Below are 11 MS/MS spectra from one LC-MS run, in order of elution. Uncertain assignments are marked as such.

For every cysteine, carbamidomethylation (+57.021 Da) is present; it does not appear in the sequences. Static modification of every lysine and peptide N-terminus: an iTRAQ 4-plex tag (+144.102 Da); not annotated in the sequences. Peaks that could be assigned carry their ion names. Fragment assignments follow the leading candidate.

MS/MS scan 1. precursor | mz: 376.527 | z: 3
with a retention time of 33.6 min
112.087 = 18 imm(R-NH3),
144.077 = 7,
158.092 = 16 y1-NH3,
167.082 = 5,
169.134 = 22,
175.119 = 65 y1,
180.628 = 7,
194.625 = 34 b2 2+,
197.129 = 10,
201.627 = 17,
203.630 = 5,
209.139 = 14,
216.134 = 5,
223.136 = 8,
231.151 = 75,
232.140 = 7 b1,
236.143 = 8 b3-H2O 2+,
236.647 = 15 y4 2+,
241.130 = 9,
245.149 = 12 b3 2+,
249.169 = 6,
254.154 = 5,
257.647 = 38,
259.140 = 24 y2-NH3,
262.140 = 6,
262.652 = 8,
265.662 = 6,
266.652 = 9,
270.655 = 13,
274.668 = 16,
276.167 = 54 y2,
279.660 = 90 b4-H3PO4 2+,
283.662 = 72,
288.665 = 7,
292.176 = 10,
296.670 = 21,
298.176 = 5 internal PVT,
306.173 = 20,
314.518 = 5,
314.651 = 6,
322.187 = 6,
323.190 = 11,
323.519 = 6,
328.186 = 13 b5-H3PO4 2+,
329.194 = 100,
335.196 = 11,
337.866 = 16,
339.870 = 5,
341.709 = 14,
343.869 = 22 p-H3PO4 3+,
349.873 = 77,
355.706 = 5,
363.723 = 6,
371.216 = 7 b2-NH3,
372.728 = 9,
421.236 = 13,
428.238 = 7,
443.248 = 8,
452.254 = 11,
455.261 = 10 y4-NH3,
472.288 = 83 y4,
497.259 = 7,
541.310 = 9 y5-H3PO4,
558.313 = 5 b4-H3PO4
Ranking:
  SRTS[Phospho]PVTR, 95%
Explained intensity: 40%
Residues whose order the peaks leave open: P5-V6

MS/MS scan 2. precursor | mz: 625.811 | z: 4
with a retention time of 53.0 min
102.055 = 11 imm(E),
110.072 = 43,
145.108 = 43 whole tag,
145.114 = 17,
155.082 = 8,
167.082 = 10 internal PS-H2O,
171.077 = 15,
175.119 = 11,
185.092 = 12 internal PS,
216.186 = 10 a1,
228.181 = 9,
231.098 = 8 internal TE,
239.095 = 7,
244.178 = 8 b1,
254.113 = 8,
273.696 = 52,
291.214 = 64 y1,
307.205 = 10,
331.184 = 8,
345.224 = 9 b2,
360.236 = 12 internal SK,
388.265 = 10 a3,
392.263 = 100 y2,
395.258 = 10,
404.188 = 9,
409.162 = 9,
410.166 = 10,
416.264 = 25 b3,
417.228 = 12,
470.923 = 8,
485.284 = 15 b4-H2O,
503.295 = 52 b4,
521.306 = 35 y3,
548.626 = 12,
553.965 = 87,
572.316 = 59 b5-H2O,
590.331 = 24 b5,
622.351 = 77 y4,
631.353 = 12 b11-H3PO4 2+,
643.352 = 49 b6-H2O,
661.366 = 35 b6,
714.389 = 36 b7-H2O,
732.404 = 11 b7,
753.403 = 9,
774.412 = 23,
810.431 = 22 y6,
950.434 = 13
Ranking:
  VTASSAATSKS[Phospho]PSM[Oxidation]STTETK, 60%
  VTASSAATS[Phospho]KSPSM[Oxidation]STTETK, 25%
  VTASSAATSKSPS[Phospho]M[Oxidation]STTETK, 10%
Same sequence; the site is what is uncertain.

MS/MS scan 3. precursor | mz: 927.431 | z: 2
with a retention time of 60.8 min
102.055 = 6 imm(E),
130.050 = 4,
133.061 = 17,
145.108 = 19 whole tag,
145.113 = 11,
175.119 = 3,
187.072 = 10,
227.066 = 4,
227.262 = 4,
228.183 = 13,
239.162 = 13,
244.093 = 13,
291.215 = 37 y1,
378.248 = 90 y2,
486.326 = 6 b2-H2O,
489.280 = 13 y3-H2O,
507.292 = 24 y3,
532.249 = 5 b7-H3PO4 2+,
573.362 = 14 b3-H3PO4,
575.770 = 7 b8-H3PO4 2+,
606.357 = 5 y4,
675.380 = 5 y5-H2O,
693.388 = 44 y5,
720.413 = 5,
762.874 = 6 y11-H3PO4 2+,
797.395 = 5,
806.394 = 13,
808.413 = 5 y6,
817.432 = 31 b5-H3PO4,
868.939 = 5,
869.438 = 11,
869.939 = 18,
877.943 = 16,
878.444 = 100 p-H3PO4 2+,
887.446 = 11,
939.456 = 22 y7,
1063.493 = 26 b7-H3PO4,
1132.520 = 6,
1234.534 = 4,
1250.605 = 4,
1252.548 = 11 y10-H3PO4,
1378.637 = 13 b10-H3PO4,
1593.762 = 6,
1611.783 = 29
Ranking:
  SKS[Phospho]EDMDSVESK, 95%
Explained intensity: 68%
Residues whose order the peaks leave open: S1-D5

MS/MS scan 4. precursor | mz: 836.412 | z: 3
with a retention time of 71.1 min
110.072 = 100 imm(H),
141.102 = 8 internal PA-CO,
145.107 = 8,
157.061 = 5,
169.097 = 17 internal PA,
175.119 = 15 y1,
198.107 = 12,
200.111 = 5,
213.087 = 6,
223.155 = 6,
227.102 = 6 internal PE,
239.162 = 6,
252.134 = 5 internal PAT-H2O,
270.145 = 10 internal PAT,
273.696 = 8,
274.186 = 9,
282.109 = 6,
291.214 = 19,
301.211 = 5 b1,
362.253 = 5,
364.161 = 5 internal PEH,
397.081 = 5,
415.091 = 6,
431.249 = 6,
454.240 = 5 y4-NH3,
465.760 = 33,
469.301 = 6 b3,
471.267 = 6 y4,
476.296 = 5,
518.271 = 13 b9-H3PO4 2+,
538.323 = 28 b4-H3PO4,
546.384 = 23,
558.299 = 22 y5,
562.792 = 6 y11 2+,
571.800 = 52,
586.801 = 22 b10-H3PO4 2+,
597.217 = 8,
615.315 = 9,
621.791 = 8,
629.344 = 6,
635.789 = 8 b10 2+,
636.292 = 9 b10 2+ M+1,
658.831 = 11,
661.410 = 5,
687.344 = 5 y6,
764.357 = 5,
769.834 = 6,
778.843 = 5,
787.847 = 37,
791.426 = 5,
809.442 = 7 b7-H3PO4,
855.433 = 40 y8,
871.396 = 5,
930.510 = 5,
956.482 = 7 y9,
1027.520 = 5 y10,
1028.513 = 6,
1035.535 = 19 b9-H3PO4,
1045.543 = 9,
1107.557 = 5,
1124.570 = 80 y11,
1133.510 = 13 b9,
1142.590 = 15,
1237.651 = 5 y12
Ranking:
  RPAS[Phospho]PSSPEHLPATPAESPAQR, 90%
  RPASPSS[Phospho]PEHLPATPAESPAQR, 5%
Same sequence; the site is what is uncertain.
Explained intensity: 56%
Residues whose order the peaks leave open: P2-A3, S4-E9, P15-A16, P19-Q21

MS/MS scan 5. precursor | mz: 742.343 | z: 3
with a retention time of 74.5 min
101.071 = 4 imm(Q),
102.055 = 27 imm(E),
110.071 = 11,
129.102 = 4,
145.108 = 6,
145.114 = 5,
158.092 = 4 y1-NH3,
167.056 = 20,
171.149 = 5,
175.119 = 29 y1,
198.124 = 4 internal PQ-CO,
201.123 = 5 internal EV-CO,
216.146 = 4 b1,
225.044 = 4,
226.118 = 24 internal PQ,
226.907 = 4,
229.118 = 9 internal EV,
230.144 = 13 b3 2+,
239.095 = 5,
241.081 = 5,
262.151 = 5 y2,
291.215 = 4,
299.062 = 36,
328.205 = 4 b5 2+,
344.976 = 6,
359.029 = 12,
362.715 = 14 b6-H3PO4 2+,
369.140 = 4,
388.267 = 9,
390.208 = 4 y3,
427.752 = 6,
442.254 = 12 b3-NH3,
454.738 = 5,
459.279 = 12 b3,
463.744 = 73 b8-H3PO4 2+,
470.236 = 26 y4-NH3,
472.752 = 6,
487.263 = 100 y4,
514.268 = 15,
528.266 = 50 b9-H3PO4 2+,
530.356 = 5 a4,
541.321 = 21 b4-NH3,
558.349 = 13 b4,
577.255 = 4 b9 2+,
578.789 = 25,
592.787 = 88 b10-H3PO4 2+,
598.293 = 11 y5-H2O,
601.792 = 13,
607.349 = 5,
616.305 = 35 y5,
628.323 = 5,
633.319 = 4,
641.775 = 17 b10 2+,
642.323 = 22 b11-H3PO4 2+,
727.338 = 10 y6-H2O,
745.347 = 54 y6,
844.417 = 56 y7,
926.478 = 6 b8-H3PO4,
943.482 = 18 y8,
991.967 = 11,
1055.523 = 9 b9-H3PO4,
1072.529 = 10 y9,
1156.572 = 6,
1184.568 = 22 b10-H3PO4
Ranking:
  ASRVPS[Phospho]SDEEVVEEPQSR, 90%
  ASRVPSS[Phospho]DEEVVEEPQSR, 10%
Same sequence; the site is what is uncertain.
Explained intensity: 77%
Residues whose order the peaks leave open: S2-R3, S6-E9

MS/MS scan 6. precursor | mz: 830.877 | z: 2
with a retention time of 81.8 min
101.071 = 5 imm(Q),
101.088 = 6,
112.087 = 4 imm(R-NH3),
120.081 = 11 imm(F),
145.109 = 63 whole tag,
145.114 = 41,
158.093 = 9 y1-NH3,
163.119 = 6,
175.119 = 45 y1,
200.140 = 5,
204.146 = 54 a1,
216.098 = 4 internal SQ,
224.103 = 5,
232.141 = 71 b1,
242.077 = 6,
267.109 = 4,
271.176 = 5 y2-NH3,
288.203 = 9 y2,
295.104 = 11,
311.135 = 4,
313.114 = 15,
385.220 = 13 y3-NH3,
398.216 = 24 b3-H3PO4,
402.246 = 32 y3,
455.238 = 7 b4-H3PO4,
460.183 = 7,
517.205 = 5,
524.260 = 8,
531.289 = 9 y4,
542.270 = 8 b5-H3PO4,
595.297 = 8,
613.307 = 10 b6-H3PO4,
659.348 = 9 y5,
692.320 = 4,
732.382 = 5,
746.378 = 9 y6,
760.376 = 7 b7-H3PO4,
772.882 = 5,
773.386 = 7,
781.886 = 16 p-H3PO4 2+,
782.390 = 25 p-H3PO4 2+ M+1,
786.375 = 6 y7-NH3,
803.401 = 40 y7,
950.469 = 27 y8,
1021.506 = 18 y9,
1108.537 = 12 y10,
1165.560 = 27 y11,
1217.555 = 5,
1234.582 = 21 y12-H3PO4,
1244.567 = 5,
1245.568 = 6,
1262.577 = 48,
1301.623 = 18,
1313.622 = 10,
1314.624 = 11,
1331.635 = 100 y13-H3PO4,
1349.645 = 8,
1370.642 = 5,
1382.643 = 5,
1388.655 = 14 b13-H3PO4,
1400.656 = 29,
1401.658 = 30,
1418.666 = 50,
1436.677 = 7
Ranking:
  SPS[Phospho]GSAFGSQENLR, 99%
Explained intensity: 65%
Residues whose order the peaks leave open: P2-S3

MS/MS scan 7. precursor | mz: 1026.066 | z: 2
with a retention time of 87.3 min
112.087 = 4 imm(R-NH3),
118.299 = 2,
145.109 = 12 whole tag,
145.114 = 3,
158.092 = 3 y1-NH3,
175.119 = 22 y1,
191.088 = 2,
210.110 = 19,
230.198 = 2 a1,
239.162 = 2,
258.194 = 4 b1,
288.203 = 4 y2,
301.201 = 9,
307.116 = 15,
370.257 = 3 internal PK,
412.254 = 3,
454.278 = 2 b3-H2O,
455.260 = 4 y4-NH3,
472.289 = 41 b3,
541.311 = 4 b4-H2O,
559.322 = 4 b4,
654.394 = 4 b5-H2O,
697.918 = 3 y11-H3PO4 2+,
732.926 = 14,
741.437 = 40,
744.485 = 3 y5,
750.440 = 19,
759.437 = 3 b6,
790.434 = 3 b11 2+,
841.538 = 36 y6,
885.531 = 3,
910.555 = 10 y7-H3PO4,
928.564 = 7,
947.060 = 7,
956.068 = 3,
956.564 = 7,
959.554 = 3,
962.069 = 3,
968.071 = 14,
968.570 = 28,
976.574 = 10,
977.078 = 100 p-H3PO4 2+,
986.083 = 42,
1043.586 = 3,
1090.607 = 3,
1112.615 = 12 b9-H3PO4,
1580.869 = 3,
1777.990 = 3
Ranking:
  LVDSLSQRS[Phospho]PKPSLR, 80%
  LVDSLSQRSPKPS[Phospho]LR, 20%
Same sequence; the site is what is uncertain.

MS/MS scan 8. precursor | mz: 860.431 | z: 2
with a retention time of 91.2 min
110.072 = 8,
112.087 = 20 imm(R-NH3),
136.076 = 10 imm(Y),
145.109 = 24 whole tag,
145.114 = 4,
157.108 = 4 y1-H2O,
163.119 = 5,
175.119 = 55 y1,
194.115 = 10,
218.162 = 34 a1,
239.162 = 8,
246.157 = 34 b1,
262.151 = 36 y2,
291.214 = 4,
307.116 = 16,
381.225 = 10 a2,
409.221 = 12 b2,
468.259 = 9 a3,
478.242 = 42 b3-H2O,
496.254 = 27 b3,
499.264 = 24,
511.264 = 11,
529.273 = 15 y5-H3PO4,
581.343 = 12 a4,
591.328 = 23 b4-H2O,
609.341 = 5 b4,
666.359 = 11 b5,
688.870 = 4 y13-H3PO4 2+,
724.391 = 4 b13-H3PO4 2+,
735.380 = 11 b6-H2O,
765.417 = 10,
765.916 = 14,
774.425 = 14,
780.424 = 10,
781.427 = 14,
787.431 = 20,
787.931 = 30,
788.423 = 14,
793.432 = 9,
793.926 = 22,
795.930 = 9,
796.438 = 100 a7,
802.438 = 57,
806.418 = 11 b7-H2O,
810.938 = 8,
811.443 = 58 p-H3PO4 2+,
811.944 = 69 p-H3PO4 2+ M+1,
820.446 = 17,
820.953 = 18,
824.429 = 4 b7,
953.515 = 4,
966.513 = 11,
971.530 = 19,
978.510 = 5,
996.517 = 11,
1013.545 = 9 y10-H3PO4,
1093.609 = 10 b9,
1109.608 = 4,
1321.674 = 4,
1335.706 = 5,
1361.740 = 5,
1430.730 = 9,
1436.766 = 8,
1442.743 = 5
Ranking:
  TYSLGSALRPST[Phospho]SR, 65%
  TYSLGSALRPS[Phospho]TSR, 20%
  TYSLGSALRPSTS[Phospho]R, 10%
Same sequence; the site is what is uncertain.

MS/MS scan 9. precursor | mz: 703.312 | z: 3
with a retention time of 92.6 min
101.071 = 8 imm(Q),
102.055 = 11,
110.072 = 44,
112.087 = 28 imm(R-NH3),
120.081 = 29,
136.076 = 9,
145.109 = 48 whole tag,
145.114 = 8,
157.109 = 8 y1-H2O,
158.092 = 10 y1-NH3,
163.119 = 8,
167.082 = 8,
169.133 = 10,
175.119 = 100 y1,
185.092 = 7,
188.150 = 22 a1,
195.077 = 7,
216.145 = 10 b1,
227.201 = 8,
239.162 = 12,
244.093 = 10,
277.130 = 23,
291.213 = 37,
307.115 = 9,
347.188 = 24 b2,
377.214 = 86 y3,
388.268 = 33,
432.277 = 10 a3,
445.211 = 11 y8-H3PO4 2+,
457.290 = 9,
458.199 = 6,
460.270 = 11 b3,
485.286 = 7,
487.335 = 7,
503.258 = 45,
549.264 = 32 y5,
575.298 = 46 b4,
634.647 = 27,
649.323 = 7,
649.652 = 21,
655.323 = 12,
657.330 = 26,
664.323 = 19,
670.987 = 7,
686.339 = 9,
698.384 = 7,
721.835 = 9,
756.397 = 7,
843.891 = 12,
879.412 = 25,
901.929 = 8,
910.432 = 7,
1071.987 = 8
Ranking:
  AMLDQLM[Oxidation]GTS[Phospho]RDGDTTR, 90%
  AMLDQLM[Oxidation]GT[Phospho]SRDGDTTR, 10%
Same sequence; the site is what is uncertain.
Explained intensity: 45%
Residues whose order the peaks leave open: Q5-D12, G13-D14

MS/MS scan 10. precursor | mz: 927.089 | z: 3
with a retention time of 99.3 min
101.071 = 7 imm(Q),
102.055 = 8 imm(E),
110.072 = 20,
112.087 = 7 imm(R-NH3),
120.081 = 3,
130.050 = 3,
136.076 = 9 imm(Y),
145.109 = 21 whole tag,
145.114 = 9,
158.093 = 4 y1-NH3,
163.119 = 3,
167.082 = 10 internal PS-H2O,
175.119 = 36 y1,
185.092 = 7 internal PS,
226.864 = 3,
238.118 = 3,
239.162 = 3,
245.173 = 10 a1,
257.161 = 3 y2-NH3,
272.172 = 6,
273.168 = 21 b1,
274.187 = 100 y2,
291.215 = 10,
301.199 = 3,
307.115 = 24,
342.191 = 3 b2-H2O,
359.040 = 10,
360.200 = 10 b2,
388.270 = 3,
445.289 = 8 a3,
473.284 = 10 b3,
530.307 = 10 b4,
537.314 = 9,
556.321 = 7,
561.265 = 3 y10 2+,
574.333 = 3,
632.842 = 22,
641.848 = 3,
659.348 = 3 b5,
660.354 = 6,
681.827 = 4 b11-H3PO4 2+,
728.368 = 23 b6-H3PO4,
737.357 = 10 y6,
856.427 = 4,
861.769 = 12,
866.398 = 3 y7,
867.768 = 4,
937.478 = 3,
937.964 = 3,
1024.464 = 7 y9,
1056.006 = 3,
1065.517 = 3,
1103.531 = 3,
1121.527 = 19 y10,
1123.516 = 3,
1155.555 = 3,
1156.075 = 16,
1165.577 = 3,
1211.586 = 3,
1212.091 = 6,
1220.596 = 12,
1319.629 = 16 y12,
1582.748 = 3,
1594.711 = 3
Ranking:
  QSLGES[Phospho]PRTLS[Phospho]PTPSAEGYQDVR, 80%
  QSLGES[Phospho]PRT[Phospho]LSPTPSAEGYQDVR, 10%
  QSLGESPRT[Phospho]LS[Phospho]PTPSAEGYQDVR, 5%
Same sequence; the site is what is uncertain.

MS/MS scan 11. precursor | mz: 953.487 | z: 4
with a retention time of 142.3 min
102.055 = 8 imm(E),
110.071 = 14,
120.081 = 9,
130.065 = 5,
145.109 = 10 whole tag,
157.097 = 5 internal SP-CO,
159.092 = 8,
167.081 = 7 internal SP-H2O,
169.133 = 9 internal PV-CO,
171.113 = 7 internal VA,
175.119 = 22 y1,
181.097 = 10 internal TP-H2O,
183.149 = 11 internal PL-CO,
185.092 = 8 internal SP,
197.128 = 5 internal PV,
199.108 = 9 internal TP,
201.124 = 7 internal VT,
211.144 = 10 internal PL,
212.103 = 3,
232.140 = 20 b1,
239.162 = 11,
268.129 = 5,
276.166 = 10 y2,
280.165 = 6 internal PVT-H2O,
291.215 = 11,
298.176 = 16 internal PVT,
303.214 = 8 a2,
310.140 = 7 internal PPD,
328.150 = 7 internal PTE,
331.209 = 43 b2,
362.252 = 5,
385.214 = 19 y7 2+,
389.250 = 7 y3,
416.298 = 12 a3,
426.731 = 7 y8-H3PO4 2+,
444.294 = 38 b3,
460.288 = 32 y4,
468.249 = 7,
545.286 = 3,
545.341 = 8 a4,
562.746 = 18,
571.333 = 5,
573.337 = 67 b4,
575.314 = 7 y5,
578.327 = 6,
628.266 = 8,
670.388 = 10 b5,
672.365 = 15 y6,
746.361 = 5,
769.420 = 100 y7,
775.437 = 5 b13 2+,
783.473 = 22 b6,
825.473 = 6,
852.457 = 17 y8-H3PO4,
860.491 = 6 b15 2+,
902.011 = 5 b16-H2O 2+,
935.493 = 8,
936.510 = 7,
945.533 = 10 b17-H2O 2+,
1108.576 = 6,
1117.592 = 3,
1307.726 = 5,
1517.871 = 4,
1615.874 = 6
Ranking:
  SVIEPLPVTPTRDVATSPISPTENNTT[Phospho]PPDALTR, 70%
  SVIEPLPVTPTRDVATS[Phospho]PISPTENNTTPPDALTR, 5%
  SVIEPLPVTPTRDVAT[Phospho]SPISPTENNTTPPDALTR, 5%
  anything else, 20%
Same sequence; the site is what is uncertain.

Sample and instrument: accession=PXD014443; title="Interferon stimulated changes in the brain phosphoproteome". Sample from Mus musculus. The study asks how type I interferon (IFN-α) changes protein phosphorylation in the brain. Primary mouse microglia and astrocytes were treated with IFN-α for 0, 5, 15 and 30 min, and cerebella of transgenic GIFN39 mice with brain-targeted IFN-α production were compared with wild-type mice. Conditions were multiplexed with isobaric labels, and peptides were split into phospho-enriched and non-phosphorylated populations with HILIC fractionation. Sample details: material: primary astrocytes; extract: singly phosphorylated peptides; fraction: 2. The digest was prepared with trypsin. Instrument of acquisition: Q Exactive.